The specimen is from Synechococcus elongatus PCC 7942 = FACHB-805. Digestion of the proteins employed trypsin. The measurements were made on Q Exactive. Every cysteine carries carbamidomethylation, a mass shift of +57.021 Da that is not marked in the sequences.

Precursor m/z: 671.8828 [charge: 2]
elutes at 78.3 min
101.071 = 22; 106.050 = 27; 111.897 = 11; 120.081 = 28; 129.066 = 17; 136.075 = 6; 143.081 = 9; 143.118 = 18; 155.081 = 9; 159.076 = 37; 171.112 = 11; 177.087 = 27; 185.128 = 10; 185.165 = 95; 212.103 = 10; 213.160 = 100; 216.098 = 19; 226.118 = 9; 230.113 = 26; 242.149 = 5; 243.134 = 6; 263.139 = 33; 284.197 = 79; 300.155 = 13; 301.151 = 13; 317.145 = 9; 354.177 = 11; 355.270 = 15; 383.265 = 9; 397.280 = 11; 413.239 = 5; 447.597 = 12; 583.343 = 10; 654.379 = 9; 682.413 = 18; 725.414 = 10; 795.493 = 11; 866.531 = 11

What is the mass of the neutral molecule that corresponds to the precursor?
M = (m/z − 1.00728) × 2 = 1341.751 Da.

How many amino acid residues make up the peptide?
Its length is 15 residues.

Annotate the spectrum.
101.071 = GA-CO internal; 106.050 = y1; 129.066 = GA internal; 143.081 = AA internal; 143.118 = AV-CO internal; 159.076 = y2-H2O; 171.112 = AV internal; 177.087 = y2; 185.128 = LA internal; 185.165 = a2; 212.103 = ATG-H2O internal; 213.160 = b2; 216.098 = y3-H2O; 230.113 = ATG internal; 242.149 = GIA internal; 243.134 = LE internal; 284.197 = b3; 300.155 = LEG internal; 301.151 = AATG internal; 317.145 = y4-H2O; 355.270 = a4; 383.265 = b4; 397.280 = LAVL internal; 413.239 = AVLE internal; 682.413 = b7; 795.493 = b8; 866.531 = b9

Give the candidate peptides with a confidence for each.
VLAVLEGIAAATGAS [0.99]